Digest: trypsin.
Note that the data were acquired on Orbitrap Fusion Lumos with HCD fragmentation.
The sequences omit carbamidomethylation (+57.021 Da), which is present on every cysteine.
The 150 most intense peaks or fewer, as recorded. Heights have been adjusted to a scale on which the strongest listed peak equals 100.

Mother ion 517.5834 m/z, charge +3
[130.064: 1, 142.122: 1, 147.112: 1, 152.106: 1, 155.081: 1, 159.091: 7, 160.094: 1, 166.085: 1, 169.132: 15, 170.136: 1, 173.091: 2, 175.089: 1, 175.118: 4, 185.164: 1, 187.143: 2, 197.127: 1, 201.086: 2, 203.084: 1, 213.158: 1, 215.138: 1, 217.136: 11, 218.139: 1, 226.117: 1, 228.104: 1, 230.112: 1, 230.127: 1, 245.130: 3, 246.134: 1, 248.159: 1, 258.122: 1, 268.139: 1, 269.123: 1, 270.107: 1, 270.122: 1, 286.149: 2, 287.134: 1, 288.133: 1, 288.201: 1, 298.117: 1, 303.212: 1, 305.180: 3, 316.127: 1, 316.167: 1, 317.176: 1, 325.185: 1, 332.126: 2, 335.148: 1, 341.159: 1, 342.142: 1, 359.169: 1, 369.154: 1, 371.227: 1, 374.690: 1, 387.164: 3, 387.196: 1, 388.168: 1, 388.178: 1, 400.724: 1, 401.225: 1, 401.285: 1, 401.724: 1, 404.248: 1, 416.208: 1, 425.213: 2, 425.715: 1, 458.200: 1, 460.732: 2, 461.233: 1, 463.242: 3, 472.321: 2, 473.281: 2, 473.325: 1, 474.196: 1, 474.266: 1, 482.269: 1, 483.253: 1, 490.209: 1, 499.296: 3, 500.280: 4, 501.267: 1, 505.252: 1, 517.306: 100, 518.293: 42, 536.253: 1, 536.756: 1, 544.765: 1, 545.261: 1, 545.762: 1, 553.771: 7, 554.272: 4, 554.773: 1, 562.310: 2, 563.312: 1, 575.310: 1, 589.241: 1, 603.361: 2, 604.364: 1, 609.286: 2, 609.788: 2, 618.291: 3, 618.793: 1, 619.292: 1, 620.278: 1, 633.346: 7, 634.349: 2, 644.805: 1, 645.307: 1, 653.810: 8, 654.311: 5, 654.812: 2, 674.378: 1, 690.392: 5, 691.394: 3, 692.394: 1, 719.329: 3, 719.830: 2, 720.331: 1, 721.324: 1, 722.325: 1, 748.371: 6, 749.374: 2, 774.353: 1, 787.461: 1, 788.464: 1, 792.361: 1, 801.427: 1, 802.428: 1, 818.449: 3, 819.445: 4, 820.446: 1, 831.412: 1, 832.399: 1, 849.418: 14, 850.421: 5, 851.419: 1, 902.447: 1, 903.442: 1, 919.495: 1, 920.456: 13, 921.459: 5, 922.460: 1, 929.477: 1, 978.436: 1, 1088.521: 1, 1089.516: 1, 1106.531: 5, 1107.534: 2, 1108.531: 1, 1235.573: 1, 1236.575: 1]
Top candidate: LMAEWATDAVCRK (prob. 99%)
Modifications: only the fixed ones; Formula: C66H107N19O20S2; Monoisotopic mass: 1549.7381 Da; Intensity explained: 42%; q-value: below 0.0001; Neutral mass: 1549.728 Da; Order not shown by the fragments: none
Identified fragments:
mz,ion
849.418,y7
920.456,y8
217.136,a2
653.810,y11++
553.771,y9++
633.346,y5
159.091,imm W
748.371,y6
654.311,y11++ isotope
850.421,y7 isotope
921.459,y8 isotope
1106.531,y9
554.272,y9++ isotope
387.164,int. AEW
245.130,b2
618.291,y10++
463.242,y3
719.329,y12++
562.310,y4
1107.534,y9 isotope
609.286,y10-H2O++
460.732,y8++
173.091,int. AT
634.349,y5 isotope
749.374,y6 isotope
719.830,y12++ isotope
332.126,int. MAE
201.086,int. AE
425.213,y7++
609.788,y10-H2O++ isotope
654.812,y11++ 2nd isotope
618.793,y10++ isotope
545.261,y9-NH3++
458.200,int. AEWA
258.122,int. WA
203.084,int. MA
902.447,y8-H2O
298.117,int. EW-H2O
851.419,y7 2nd isotope
544.765,y9-H2O++
922.460,y8 2nd isotope
175.089,int. MA-CO
230.127,int. WA-CO
461.233,y8++ isotope
317.176,y5++
218.139,a2 isotope
303.212,y2
1235.573,y10
554.773,y9++ 2nd isotope
644.805,y11-H2O++
720.331,y12++ 2nd isotope
1108.531,y9 2nd isotope
316.167,b3
831.412,y7-H2O
545.762,y9-NH3++ isotope
832.399,y7-NH3
288.133,int. EW-CO
369.154,int. AEW-H2O
425.715,y7++ isotope
147.112,y1
563.312,y4 isotope
160.094,imm W isotope
416.208,y7-H2O++
359.169,int. WAT
619.292,y10++ 2nd isotope
374.690,y6++
645.307,y11-H2O++ isotope
316.127,int. EW
155.081,int. AT-H2O
474.196,int. WATD
341.159,int. WAT-H2O
1236.575,y10 isotope
388.168,int. AEW isotope
246.134,b2 isotope